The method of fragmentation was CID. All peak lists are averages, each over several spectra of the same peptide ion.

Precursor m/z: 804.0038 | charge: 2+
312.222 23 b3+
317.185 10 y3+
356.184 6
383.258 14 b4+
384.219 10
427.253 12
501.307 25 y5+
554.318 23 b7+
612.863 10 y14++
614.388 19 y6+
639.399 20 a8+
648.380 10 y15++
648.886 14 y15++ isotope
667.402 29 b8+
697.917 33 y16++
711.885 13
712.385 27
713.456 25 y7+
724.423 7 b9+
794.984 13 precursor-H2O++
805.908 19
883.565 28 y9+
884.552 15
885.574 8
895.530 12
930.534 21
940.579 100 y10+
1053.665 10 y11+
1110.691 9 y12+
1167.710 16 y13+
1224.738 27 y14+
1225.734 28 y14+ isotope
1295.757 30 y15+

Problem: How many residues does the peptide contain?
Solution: Residue count: 18.

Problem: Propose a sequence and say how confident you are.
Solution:
1) VLVAGGGIGGLVLALAAR (firm)

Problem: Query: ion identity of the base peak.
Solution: m/z 940.579 corresponds to y10+, i.e. the last 10 residues (GGLVLALAAR), charge 1+.

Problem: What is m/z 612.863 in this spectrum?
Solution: That's y14++ at m/z 612.863, in other words the last 14 residues (GGGIGGLVLALAAR), charge 2+.

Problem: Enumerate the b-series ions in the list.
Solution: b3, b4, b7, b8 and b9.

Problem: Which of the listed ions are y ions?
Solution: y3, y5, y6, y7, y9, y10, y11, y12, y13, y14, y15 and y16.